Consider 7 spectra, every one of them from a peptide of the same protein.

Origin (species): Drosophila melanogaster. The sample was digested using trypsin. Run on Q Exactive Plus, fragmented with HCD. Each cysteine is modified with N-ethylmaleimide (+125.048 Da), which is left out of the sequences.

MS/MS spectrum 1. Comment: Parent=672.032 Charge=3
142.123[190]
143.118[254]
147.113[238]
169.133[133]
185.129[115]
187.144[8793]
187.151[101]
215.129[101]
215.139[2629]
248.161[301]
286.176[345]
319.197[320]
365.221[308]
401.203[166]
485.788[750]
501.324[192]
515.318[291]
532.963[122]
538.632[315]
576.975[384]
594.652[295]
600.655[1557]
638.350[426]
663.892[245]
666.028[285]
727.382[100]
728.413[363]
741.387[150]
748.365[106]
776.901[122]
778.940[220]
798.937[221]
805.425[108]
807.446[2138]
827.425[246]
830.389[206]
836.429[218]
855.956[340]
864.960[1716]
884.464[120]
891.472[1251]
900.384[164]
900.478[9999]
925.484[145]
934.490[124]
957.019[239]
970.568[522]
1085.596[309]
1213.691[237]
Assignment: TIADGTEIKDGERLPVATK
Match probability: 99%
Peak assignments: 147.113 y1; 248.161 y2; 319.197 y3; 515.318 y5; 970.568 y9; 485.788 y9^2+; 1085.596 y10; 1213.691 y11; 663.892 y12^2+; 728.413 y13^2+; 778.940 y14^2+; 807.446 y15^2+; 864.960 y16^2+; 576.975 y16^3+; 900.478 y17^2+; 600.655 y17^3+; 957.019 y18^2+; 638.350 y18^3+; 215.139 b2; 286.176 b3; 401.203 b4; 934.490 b18^2+; 798.937 y15-NH3^2+; 855.956 y16-H2O^2+; 891.472 y17-H2O^2+; 741.387 b14-H2O^2+; 925.484 b18-H2O^2+; 187.144 a2; 666.028 parent-H2O^3+; 185.129 internal IA

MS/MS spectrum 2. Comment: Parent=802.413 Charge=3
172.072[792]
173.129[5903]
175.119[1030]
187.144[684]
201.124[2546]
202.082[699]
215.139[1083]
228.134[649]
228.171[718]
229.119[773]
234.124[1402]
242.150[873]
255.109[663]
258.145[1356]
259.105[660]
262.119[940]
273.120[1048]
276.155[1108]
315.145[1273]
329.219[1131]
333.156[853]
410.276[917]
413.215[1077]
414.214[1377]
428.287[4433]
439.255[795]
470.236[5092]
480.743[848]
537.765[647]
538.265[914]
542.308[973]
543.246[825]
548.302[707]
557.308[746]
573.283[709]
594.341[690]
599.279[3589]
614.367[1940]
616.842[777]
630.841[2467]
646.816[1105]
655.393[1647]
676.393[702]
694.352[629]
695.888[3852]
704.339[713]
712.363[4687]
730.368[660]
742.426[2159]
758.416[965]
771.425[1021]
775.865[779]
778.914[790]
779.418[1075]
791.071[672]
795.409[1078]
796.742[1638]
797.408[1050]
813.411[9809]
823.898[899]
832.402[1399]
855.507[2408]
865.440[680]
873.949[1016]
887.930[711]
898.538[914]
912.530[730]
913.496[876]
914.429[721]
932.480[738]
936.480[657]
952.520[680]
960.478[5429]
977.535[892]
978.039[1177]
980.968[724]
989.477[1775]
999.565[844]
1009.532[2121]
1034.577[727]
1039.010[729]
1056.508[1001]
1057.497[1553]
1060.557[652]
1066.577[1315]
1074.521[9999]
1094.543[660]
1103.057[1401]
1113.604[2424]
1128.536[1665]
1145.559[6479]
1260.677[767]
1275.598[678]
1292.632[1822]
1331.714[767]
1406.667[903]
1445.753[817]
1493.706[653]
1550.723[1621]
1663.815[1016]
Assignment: TVKVWQLGSNFANFTLEGHEK
Match probability: 99%
Peak assignments: 276.155 y2; 413.215 y3; 470.236 y4; 599.279 y5; 712.363 y6; 813.411 y7; 960.478 y8; 480.743 y8^2+; 1074.521 y9; 537.765 y9^2+; 1145.559 y10; 573.283 y10^2+; 1292.632 y11; 646.816 y11^2+; 1406.667 y12; 1493.706 y13; 1550.723 y14; 775.865 y14^2+; 1663.815 y15; 832.402 y15^2+; 989.477 y17^2+; 1039.010 y18^2+; 1103.057 y19^2+; 201.124 b2; 329.219 b3; 428.287 b4; 614.367 b5; 742.426 b6; 855.507 b7; 912.530 b8; 999.565 b9; 1113.604 b10; 557.308 b10^2+; 1260.677 b11; 630.841 b11^2+; 1331.714 b12; 1445.753 b13; 258.145 y2-H2O; 694.352 y6-H2O; 1056.508 y9-H2O; 1057.497 y9-NH3; 1128.536 y10-NH3; 1275.598 y11-NH3; 823.898 y15-NH3^2+; 887.930 y16-NH3^2+; 980.968 y17-NH3^2+; 1094.543 y19-NH3^2+; 410.276 b4-H2O; 548.302 b10-H2O^2+; 173.129 a2; 796.742 parent-NH3^3+; 187.144 internal TL-CO; 202.082 internal SN; 215.139 internal TL; 228.171 internal VK; 234.124 internal NF-CO; 242.150 internal QL; 259.105 internal GSN; 262.119 internal NF; 315.145 internal WQ; 333.156 internal NFA; 414.214 internal VWQ; 542.308 internal KVWQ

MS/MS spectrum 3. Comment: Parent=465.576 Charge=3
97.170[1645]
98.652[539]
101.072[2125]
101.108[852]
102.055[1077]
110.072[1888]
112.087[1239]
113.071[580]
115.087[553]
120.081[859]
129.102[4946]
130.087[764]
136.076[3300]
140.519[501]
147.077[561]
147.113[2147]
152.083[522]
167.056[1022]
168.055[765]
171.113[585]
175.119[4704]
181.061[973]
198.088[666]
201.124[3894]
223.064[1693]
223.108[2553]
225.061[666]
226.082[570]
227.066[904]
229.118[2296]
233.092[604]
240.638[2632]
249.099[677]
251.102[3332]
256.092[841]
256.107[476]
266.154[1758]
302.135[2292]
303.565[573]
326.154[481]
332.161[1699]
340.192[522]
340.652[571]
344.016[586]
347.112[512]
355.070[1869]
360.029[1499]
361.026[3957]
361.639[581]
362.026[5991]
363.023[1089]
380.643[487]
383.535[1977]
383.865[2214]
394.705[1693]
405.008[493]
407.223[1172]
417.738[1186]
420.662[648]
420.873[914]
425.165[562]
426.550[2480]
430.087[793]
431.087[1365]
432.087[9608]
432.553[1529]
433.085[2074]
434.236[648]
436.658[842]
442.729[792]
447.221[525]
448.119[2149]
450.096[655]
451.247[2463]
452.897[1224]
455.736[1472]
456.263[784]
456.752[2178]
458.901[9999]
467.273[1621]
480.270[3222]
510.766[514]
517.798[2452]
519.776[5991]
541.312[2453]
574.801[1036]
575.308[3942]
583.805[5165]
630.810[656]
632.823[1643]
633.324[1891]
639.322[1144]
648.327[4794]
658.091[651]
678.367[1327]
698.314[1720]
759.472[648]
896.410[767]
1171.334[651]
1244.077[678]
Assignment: VEQHLQEERAR
Match probability: 99%
Peak assignments: 175.119 y1; 266.154 y4^2+; 394.705 y6^2+; 451.247 y7^2+; 519.776 y8^2+; 583.805 y9^2+; 648.327 y10^2+; 432.553 y10^3+; 229.118 b2; 442.729 y7-NH3^2+; 510.766 y8-H2O^2+; 574.801 y9-H2O^2+; 639.322 y10-H2O^2+; 201.124 a2; 101.072 Imm-Q; 102.055 Imm-E; 110.072 Imm-H; 112.087 Imm-R-NH3

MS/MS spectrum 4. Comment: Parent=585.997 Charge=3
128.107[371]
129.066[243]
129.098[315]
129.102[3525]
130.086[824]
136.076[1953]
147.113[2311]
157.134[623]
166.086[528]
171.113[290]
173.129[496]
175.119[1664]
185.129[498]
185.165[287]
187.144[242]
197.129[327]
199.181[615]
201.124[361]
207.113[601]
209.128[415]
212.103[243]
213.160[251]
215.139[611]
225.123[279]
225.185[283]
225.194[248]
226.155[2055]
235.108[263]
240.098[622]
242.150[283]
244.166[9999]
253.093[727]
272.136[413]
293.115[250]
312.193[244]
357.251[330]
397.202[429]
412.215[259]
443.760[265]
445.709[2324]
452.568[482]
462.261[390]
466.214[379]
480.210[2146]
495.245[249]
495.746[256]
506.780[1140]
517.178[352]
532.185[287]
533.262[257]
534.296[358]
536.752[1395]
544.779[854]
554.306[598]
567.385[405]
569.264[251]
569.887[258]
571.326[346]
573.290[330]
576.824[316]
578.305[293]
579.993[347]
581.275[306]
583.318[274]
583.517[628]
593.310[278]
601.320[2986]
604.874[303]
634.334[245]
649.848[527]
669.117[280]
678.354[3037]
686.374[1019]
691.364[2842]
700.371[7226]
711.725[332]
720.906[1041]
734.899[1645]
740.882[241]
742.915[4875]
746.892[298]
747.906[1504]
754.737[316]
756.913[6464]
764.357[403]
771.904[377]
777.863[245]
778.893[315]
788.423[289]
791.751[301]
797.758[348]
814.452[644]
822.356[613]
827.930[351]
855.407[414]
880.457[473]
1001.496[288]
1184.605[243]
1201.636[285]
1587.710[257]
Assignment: RDFERADVVLPTIPK
Match probability: 99%
Peak assignments: 147.113 y1; 244.166 y2; 357.251 y3; 604.874 y11^2+; 272.136 b2; 445.709 b7^2+; 495.245 b8^2+; 544.779 b9^2+; 1201.636 b10; 601.320 b10^2+; 649.848 b11^2+; 700.371 b12^2+; 756.913 b13^2+; 129.102 y1-H2O; 130.086 y1-NH3; 226.155 y2-H2O; 1184.605 b10-NH3; 691.364 b12-H2O^2+; 747.906 b13-H2O^2+; 579.993 parent-H2O^3+; 185.165 internal VL-CO; 187.144 internal TI-CO; 197.129 internal TI-H2O; 213.160 internal VL; 215.139 internal TI; 312.193 internal LPT; 495.746 b8^2+ M+1

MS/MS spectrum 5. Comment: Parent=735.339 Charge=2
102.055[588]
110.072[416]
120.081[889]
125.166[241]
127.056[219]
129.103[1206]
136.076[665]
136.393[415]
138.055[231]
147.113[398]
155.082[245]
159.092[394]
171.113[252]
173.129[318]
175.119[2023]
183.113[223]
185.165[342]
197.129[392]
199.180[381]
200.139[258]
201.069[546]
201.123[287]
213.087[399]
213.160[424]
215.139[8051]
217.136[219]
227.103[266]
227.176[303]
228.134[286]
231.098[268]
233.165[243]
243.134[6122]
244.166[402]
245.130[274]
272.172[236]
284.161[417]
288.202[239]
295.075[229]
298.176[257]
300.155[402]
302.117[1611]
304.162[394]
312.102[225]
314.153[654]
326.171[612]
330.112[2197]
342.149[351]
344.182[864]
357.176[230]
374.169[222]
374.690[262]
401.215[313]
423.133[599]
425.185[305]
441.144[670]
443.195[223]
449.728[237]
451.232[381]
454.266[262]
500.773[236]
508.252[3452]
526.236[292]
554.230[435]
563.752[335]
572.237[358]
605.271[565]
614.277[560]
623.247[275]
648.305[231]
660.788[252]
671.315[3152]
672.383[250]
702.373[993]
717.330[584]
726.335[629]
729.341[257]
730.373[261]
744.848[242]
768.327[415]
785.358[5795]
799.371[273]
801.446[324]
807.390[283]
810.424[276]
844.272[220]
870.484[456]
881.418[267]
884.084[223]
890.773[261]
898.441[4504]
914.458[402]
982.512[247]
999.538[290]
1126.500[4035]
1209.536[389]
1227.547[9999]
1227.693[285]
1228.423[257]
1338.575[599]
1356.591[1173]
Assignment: LETCLNYGFER
Match probability: 99%
Peak assignments: 175.119 y1; 304.162 y2; 451.232 y3; 508.252 y4; 671.315 y5; 785.358 y6; 898.441 y7; 449.728 y7^2+; 1126.500 y8; 563.752 y8^2+; 1227.547 y9; 614.277 y9^2+; 1356.591 y10; 243.134 b2; 344.182 b3; 572.237 b4; 799.371 b6; 768.327 y6-NH3; 881.418 y7-NH3; 1209.536 y9-H2O; 605.271 y9-H2O^2+; 1338.575 y10-H2O; 326.171 b3-H2O; 554.230 b4-H2O; 215.139 a2; 726.335 parent-H2O^2+; 200.139 internal LN-CO; 213.087 internal ET-H2O; 228.134 internal LN; 231.098 internal ET; 302.117 internal TC-CO; 312.102 internal TC-H2O; 314.153 internal CL-CO; 330.112 internal TC; 342.149 internal CL; 425.185 internal TCL-H2O; 443.195 internal TCL; 102.055 Imm-E; 120.081 Imm-F; 136.076 Imm-Y

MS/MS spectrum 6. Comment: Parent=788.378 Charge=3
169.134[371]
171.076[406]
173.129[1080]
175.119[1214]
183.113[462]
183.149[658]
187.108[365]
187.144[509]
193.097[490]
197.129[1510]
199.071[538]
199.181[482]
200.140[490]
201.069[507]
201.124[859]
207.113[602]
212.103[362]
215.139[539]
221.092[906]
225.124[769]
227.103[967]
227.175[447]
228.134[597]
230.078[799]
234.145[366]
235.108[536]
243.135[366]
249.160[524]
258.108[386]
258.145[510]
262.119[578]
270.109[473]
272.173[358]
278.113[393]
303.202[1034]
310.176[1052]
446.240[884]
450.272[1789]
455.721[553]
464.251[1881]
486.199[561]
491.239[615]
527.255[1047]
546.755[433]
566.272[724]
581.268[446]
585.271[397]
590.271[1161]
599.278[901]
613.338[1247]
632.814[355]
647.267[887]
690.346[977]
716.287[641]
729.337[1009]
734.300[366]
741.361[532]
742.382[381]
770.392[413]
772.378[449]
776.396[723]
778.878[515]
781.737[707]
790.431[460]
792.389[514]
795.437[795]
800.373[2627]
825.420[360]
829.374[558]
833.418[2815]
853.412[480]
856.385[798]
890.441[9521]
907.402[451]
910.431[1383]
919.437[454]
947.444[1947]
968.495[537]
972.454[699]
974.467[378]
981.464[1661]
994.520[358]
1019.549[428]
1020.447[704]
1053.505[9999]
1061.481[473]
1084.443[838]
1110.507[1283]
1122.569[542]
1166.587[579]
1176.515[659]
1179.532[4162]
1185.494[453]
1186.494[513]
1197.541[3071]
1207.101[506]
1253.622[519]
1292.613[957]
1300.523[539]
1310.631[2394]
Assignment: KSFTPEYGAESIYGGYYFGVK
Match probability: 99%
Peak assignments: 303.202 y3; 450.272 y4; 613.338 y5; 776.396 y6; 833.418 y7; 890.441 y8; 1053.505 y9; 527.255 y9^2+; 1166.587 y10; 1253.622 y11; 464.251 b4; 690.346 b6; 853.412 b7; 910.431 b8; 455.721 b8^2+; 981.464 b9; 491.239 b9^2+; 1110.507 b10; 1197.541 b11; 599.278 b11^2+; 1310.631 b12; 446.240 b4-H2O; 546.755 b10-H2O^2+; 1179.532 b11-H2O; 590.271 b11-H2O^2+; 1292.613 b12-H2O; 825.420 a7; 173.129 internal SI-CO; 183.113 internal SI-H2O; 193.097 internal YG-CO; 201.124 internal SI; 207.113 internal SF-CO; 221.092 internal YG; 227.103 internal PE; 235.108 internal SF; 258.108 internal GAE; 278.113 internal YGG; 647.267 internal PEYGAE

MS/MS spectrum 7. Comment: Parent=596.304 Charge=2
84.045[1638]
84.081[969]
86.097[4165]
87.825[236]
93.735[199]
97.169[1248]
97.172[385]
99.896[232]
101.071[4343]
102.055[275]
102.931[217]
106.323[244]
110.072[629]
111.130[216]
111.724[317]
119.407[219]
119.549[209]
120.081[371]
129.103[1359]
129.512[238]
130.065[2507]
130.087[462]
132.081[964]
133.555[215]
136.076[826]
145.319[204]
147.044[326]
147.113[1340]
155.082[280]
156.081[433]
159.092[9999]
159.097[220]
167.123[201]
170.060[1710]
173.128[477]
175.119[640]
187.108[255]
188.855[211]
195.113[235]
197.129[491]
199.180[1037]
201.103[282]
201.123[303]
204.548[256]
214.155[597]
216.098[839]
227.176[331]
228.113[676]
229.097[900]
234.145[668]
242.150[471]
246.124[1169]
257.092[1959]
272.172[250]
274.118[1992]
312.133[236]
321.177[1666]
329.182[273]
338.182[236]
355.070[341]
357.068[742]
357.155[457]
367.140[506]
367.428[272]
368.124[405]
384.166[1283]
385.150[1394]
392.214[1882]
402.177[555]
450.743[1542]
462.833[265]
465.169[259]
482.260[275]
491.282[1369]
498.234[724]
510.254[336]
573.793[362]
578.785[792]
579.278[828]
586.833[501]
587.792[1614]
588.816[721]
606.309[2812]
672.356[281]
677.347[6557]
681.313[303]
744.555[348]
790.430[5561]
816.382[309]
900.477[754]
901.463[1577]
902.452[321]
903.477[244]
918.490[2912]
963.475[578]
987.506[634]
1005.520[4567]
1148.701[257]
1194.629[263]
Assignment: WSQLADVASSK
Match probability: 99%
Peak assignments: 147.113 y1; 234.145 y2; 321.177 y3; 392.214 y4; 491.282 y5; 606.309 y6; 677.347 y7; 790.430 y8; 918.490 y9; 1005.520 y10; 274.118 b2; 402.177 b3; 129.103 y1-H2O; 130.087 y1-NH3; 900.477 y9-H2O; 901.463 y9-NH3; 450.743 y9-H2O^2+; 987.506 y10-H2O; 384.166 b3-H2O; 385.150 b3-NH3; 498.234 b4-NH3; 246.124 a2; 587.792 parent-NH3^2+; 214.155 internal QL-CO; 216.098 internal SQ; 242.150 internal QL; 329.182 internal SQL; 84.045 Imm-Q-NH3; 84.081 Imm-K-NH3; 86.097 Imm-L/I; 101.071 Imm-Q; 159.092 Imm-W

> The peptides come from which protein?
Coatomer subunit beta' (beta'COP, O62621).

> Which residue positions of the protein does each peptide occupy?
TVKVWQLGSNFANFTLEGHEK (166-186), LETCLNYGFER (263-273), TIADGTEIKDGERLPVATK (330-348), KSFTPEYGAESIYGGYYFGVK (424-444), RDFERADVVLPTIPK (603-617), WSQLADVASSK (672-682), VEQHLQEERAR (809-819).

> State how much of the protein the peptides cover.
Of the 914 residues in the protein, the peptides cover 109, or 12%.